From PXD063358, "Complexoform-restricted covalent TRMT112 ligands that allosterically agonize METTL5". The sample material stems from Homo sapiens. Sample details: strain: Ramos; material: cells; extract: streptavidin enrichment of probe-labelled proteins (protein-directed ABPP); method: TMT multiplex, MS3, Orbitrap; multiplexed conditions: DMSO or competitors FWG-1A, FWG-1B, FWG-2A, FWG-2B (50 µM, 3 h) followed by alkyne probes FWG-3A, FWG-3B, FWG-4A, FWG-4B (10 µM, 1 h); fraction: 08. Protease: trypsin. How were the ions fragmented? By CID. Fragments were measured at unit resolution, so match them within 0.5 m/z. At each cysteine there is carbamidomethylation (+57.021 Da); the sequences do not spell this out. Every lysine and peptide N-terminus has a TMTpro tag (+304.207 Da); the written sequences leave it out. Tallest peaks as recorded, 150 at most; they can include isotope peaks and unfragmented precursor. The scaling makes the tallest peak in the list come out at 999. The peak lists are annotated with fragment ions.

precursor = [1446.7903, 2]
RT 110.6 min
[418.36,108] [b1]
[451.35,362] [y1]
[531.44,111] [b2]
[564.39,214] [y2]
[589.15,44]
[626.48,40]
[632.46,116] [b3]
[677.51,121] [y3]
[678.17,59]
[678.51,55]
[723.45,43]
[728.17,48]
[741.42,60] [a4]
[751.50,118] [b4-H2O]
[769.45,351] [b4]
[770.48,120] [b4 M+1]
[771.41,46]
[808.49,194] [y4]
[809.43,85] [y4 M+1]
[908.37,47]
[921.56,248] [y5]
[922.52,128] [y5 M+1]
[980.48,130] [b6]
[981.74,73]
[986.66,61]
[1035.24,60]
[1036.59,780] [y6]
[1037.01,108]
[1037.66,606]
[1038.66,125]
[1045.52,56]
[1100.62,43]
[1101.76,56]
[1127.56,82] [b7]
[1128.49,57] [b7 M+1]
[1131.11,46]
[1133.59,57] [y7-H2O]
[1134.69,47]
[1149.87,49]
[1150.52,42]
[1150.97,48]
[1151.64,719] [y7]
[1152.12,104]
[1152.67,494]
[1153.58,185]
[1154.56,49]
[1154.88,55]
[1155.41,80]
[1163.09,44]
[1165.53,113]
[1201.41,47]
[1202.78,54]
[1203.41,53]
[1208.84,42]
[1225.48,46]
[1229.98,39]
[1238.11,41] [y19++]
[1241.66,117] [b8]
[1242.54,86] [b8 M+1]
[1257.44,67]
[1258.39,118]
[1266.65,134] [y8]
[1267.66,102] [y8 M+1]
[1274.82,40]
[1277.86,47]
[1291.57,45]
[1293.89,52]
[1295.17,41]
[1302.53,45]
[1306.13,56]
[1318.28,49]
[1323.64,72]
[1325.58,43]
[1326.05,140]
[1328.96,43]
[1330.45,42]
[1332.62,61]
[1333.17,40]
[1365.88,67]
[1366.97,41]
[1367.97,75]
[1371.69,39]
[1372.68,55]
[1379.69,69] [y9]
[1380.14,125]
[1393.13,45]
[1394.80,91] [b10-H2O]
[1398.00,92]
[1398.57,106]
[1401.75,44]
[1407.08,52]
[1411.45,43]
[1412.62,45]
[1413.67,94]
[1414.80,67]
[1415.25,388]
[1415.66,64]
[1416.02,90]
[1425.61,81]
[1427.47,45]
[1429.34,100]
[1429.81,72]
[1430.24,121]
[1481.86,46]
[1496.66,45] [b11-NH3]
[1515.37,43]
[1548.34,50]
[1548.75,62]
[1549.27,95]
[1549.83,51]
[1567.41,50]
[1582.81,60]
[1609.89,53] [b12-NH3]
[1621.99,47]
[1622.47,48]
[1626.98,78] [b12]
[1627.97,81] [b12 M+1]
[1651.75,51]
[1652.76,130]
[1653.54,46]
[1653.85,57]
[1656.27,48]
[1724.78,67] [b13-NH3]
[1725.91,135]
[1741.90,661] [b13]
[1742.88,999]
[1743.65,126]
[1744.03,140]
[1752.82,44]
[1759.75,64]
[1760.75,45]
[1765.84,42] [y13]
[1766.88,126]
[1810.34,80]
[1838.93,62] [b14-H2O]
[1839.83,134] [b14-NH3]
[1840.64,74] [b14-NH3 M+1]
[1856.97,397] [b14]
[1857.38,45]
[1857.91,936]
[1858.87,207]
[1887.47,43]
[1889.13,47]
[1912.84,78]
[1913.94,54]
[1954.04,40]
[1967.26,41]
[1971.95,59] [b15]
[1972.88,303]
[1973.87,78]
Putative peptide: IITHPNFNGNTLDN(deam)DIMLIK (99%)
Chemical formula: C117[13C]14H212N28[15N]4O38S; Intensity explained: 38%; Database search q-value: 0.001; Protein: Trypsin (P00761); Protein positions: 78-97; Protein's organism: Sus scrofa; Precursor neutral mass: 2891.566 Da; Residues the ladder does not order: P5-N6, G9-T11